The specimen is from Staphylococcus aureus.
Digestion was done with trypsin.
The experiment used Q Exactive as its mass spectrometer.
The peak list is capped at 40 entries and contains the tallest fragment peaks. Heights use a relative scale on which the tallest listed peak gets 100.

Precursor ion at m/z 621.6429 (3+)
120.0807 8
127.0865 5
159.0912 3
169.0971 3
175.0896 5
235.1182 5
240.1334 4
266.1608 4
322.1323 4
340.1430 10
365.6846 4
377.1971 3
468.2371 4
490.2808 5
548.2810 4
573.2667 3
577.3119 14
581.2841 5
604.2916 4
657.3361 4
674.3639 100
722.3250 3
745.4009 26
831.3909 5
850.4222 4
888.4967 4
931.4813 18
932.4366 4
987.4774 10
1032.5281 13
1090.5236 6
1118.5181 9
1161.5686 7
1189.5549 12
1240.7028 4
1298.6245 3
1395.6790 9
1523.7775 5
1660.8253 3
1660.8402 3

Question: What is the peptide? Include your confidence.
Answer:
1. AMHKPHETWAPSLAMR (0.99)

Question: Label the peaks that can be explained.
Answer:
  159.0912 Imm-W
  169.0971 internal AP
  175.0896 a2
  235.1182 internal PH
  266.1608 internal HK
  322.1323 b3-H2O
  340.1430 b3
  377.1971 y3
  468.2371 b4
  490.2808 y4
  577.3119 y5
  581.2841 y10(2+)
  657.3361 y6-NH3
  674.3639 y6
  722.3250 internal PHETWA
  745.4009 y7
  831.3909 b7
  931.4813 y8
  932.4366 b8
  1032.5281 y9
  1090.5236 a9
  1118.5181 b9
  1161.5686 y10
  1189.5549 b10
  1298.6245 y11
  1395.6790 y12
  1523.7775 y13
  1660.8402 y14

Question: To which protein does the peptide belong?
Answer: Epimerase family protein SAV0769 (SAV0769, Q99VK8), residues 242 to 257.

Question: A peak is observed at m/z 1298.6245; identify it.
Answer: The ion at m/z 1298.6245 is y11, corresponding to the last 11 residues (HETWAPSLAMR), charge 1+.